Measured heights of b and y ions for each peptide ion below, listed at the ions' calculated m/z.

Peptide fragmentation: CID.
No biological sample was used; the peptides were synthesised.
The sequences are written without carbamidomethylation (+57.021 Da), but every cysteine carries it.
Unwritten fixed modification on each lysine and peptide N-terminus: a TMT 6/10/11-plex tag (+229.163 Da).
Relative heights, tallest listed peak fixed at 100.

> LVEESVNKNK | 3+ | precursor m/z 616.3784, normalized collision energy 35
188.642(2%)(y1^2) 343.254(19%)(b1) 376.276(13%)(y1) 424.292(8%)(y3^2) 442.323(11%)(b2) 481.313(15%)(y4^2) 490.319(13%)(y2) 530.848(8%)(y5^2) 571.365(19%)(b3) 574.364(42%)(y6^2)
638.885(25%)(y7^2) 679.408(11%)(b8^2) 700.408(17%)(b4) 703.406(30%)(y8^2) 736.430(21%)(b9^2) 752.940(60%)(y9^2) 787.440(9%)(b5) 847.577(100%)(y3) 886.508(4%)(b6) 961.620(4%)(y4)
1000.551(4%)(b7) 1147.720(4%)(y6)

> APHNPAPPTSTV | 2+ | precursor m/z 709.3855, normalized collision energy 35
301.207(3%)(b1) 409.230(5%)(b6^2) 457.756(2%)(b7^2) 504.266(3%)(y5) 535.319(10%)(b3) 556.806(5%)(b9^2) 600.322(3%)(b10^2) 601.319(99%)(y6) 649.362(22%)(b4) 650.846(8%)(b11^2)
672.356(1%)(y7) 746.415(3%)(b5) 769.409(12%)(y8) 817.452(100%)(b6) 883.452(6%)(y9) 914.505(2%)(b7) 1117.564(3%)(y11)

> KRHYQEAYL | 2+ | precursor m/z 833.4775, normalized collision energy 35
522.329(6%)(b4^2) 586.359(29%)(b5^2) 587.428(9%)(b1) 623.304(2%)(y5) 650.880(87%)(b6^2) 686.398(96%)(b7^2) 743.529(9%)(b2) 767.930(100%)(b8^2) 786.367(4%)(y6) 880.588(4%)(b3)
923.426(6%)(y7) 1043.651(5%)(b4) 1079.527(6%)(y8) 1171.710(1%)(b5)

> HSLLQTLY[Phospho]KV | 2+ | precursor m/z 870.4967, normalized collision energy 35
367.229(18%)(b1) 454.261(15%)(b2) 455.271(2%)(b6^2) 475.344(9%)(y2) 567.345(21%)(b3) 587.328(2%)(y7^2) 633.328(2%)(b8^2) 643.870(4%)(y8^2) 680.429(34%)(b4) 687.386(2%)(y9^2)
718.374(19%)(y3) 808.488(42%)(b5) 811.957(100%)(b9^2) 831.458(94%)(y4) 909.536(6%)(b6) 932.506(37%)(y5) 1022.620(12%)(b7) 1060.564(2%)(y6) 1173.648(23%)(y7) 1265.649(7%)(b8)
1286.732(13%)(y8) 1373.764(25%)(y9)

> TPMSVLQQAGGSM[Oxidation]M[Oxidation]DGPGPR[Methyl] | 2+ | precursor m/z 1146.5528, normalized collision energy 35
497.283(12%)(y5) 745.412(2%)(b5) 858.496(2%)(b6) 981.448(1%)(y19^2) 986.554(3%)(b7) 1050.434(1%)(y10) 1107.456(2%)(y11) 1114.613(100%)(b8) 1178.493(1%)(y12) 1185.650(3%)(b9)
1242.671(2%)(b10) 1306.551(1%)(y13) 1547.694(1%)(y15) 1795.823(5%)(b15) 1961.888(1%)(y19)

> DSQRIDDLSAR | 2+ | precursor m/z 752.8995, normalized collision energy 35
345.197(10%)(b1) 446.272(91%)(y4) 472.754(8%)(b6^2) 530.267(7%)(b7^2) 560.288(2%)(b3) 561.299(51%)(y5) 580.805(100%)(y10^2) 586.809(1%)(b8^2) 630.325(4%)(b9^2) 665.844(10%)(b10^2)
676.326(6%)(y6) 716.389(9%)(b4) 789.410(5%)(y7) 829.473(1%)(b5) 944.500(54%)(b6) 945.511(18%)(y8) 1059.527(90%)(b7) 1160.602(8%)(y10) 1172.611(1%)(b8) 1259.643(2%)(b9)
1330.680(6%)(b10)